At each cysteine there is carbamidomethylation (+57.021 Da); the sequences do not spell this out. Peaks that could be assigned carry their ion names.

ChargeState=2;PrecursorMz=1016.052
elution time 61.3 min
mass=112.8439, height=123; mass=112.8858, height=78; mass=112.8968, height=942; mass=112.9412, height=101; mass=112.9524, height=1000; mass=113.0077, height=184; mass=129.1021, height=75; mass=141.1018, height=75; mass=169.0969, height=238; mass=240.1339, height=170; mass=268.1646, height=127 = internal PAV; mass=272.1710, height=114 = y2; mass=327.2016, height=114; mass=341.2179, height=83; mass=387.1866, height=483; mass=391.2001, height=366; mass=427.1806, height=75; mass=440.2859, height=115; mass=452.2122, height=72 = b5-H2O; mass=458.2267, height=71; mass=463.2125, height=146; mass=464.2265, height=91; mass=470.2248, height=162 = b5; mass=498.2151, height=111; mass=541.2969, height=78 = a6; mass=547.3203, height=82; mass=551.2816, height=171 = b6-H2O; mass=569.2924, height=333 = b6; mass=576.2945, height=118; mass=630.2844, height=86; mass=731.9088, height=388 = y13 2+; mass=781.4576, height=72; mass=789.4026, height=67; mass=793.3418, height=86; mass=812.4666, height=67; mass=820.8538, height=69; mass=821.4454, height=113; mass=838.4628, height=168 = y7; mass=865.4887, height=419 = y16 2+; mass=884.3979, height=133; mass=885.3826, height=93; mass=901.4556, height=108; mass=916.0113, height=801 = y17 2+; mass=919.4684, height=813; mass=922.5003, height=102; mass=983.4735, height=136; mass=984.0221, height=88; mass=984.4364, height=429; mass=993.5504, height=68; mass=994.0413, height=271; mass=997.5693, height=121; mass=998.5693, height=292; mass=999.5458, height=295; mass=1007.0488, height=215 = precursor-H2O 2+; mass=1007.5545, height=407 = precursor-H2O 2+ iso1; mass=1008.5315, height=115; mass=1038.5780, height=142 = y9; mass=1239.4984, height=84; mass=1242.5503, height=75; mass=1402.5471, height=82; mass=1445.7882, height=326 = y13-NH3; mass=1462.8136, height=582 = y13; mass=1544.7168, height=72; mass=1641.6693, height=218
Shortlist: {"AETPAVPVVESIPANQRPR": "90%"}
Mods: none; Elemental formula: C88H147N27O28; Calculated monoisotopic mass: 2030.0909 Da; Intensity explained: 33%; Cleavages seen: 7 of 18; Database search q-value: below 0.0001; From protein: Transcription termination factor Rho (rho, A0A4Q5HGU7); Protein positions: 237-255; Taxon: Bacteroides intestinalis

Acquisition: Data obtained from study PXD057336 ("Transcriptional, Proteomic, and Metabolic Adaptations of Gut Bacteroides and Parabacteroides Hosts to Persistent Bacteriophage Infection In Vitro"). Proteins were cut into peptides with trypsin. Instrument: Orbitrap Exploris 480 (fragmentation by HCD).